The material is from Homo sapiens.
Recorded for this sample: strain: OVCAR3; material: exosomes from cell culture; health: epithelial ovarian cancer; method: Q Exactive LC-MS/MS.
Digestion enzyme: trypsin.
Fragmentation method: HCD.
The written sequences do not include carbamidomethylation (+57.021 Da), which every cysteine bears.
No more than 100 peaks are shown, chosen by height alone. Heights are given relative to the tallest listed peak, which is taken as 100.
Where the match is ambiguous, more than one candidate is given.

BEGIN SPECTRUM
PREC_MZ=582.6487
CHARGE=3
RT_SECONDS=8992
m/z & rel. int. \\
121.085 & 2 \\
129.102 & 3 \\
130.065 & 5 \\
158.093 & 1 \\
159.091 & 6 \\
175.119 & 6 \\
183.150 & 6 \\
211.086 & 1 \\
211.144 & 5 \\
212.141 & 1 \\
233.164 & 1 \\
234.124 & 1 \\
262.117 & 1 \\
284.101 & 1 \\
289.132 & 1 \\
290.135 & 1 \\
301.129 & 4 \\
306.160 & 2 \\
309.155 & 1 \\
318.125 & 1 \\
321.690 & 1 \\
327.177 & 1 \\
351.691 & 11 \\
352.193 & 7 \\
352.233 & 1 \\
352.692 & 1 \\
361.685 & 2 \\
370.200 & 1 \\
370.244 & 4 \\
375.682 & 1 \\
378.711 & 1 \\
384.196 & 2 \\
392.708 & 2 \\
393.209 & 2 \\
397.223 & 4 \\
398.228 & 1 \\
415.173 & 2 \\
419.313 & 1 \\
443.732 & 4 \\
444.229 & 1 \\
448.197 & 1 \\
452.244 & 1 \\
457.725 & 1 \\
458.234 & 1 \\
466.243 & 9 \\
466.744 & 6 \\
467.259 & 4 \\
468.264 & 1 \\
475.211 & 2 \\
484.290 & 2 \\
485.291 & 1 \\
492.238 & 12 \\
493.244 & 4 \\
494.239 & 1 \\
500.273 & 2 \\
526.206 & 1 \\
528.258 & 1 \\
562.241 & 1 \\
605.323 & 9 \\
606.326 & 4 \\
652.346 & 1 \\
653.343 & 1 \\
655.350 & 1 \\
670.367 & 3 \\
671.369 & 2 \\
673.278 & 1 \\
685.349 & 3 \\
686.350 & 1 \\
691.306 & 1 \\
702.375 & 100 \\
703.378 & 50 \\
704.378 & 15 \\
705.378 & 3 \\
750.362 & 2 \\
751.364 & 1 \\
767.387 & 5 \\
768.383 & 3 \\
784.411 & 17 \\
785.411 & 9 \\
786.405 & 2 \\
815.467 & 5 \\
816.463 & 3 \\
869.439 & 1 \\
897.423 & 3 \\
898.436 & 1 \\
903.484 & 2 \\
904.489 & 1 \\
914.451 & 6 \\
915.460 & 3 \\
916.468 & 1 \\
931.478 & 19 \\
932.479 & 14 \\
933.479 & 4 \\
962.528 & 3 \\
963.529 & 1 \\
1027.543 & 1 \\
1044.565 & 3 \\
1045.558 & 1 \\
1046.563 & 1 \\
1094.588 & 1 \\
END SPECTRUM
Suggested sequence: KLQNWNFLPLWMR, probability 99%
Modified residues: none
Molecular formula: C84H124N22O17S
Monoisotopic mass: 1744.9236 Da
Error: +0.4 ppm
Cleavages seen: 10 of 12
Protein: Sodium-dependent phosphate transport protein 2B (SLC34A2, O95436)
Protein positions: 586-598
Ions assigned: 158.093 y1-NH3; 159.091 immonium W; 175.119 y1; 183.150 LP-CO internal; 211.144 LP internal; 234.124 NF-CO internal; 262.117 NF internal; 289.132 y2-NH3; 301.129 NW internal; 306.160 y2; 318.125 WM internal; 327.177 b5-NH3²⁺; 351.691 y5²⁺; 352.193 y5²⁺ 13C; 352.233 b3-H2O; 352.692 y5²⁺ 13C2; 370.244 b3; 384.196 b6-NH3²⁺; 392.708 b6²⁺; 397.223 PLW internal; 398.228 PLW internal 13C; 415.173 NWN internal; 448.197 WNF internal; 457.725 b7-NH3²⁺; 466.243 b7²⁺; 466.744 b7²⁺ 13C; 467.259 b4-NH3; 468.264 b4-NH3 13C; 475.211 y3-NH3; 484.290 b4; 485.291 b4 13C; 492.238 y3; 493.244 y3 13C; 562.241 NWNF internal; 605.323 y4; 606.326 y4 13C; 653.343 b5-NH3; 670.367 b5; 671.369 b5 13C; 685.349 y5-NH3; 686.350 y5-NH3 13C; 702.375 y5; 703.378 y5 13C; 704.378 y5 13C2; 705.378 y5 13C3; 767.387 b6-NH3; 768.383 b6-NH3 13C; 784.411 b6; 785.411 b6 13C; 815.467 y6; 816.463 y6 13C; 903.484 a7; 904.489 a7 13C; 914.451 b7-NH3; 915.460 b7-NH3 13C; 916.468 b7-NH3 13C2; 931.478 b7; 932.479 b7 13C; 933.479 b7 13C2; 962.528 y7; 963.529 y7 13C; 1027.543 b8-NH3; 1044.565 b8